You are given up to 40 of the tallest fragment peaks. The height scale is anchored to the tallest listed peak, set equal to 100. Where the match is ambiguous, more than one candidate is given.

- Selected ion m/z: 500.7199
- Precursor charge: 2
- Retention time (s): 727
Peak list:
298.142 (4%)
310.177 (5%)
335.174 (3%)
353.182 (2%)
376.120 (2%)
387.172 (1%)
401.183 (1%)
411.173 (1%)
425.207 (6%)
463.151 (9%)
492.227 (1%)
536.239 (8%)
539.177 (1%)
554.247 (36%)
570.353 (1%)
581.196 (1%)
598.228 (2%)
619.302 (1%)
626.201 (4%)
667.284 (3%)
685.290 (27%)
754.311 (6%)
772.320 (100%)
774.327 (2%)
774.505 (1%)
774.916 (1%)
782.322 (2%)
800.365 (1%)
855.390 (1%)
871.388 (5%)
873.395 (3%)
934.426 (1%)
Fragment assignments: 310.177: y2; 425.207: y3; 554.247: y4; 685.290: y5; 772.320: y6; 871.388: y7; 536.239: y4-H2O; 667.284: y5-H2O; 754.311: y6-H2O; 298.142: b3-H2O; 376.120: int MED; 463.151: int SMED
Ranking:
1. EVSMEDYK - very strong
Modifications: none | Calculated mass: 999.4219 Da | Intensity explained: 87% | Cleavages seen: 6 of 7 | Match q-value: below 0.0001 | Order taken from the database: Y7-K8

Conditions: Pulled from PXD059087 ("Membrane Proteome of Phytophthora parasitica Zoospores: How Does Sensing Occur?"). The sample originates from Phytophthora nicotianae. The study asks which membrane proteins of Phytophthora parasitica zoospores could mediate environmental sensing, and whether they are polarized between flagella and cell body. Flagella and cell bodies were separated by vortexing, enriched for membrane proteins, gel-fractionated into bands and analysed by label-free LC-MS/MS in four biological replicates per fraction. Sample details: material: zoospore flagella membrane fraction; time: zoospore stage; medium: V8 liquid medium, then 2% water agar for 7 days, zoospores released in water; extract: membrane-enriched (Mem-PER), SDS-PAGE gel band in-gel tryptic digest. The protein sample was treated with trypsin for digestion. Recorded on timsTOF Pro.